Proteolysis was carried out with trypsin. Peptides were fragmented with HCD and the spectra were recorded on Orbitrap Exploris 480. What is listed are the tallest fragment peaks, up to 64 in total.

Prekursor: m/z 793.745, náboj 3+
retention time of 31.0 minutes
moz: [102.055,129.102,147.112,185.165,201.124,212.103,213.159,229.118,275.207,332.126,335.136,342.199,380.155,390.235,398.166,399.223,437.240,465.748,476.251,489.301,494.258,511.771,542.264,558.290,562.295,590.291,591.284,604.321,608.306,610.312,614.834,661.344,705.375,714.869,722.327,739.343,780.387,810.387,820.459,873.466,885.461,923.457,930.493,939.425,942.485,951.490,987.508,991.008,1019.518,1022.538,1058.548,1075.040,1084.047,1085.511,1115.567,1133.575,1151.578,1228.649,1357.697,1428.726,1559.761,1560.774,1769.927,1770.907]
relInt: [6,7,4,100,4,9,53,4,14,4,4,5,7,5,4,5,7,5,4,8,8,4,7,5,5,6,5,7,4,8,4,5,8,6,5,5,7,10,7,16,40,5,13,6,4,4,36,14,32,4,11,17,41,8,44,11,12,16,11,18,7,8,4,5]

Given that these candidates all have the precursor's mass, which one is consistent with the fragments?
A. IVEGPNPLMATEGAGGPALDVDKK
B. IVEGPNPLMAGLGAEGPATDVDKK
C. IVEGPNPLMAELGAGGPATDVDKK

The peptide is IVEGPNPLMAELGAGGPATDVDKK (C).

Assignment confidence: 0.99
Fragment ions:
y1	147.112
y2	275.207
y3	390.235
y4	489.301
y5	604.321
y6	705.375
y8	873.466
y8++	437.240
y9	930.493
y9++	465.748
y10	987.508
y10++	494.258
y11	1058.548
y12	1115.567
y12++	558.290
y13	1228.649
y13++	614.834
y14	1357.697
y15	1428.726
y15++	714.869
y16	1559.761
y16++	780.387
y18	1769.927
y18++	885.461
y19++	942.485
y20++	991.008
y21++	1019.518
y22++	1084.047
y23++	1133.575
b2	213.159
b3	342.199
b4	399.223
b6	610.312
b8	820.459
b9	951.490
b10	1022.538
b11	1151.578
y1-H2O	129.102
y22-H2O++	1075.040
a2	185.165
int(VE-CO)	201.124
int(PN)	212.103
int(VE)	229.118
int(MAE)	332.126
int(EGPN)	398.166
int(PLMAE)	542.264
immonium E	102.055
y16 iso1	1560.774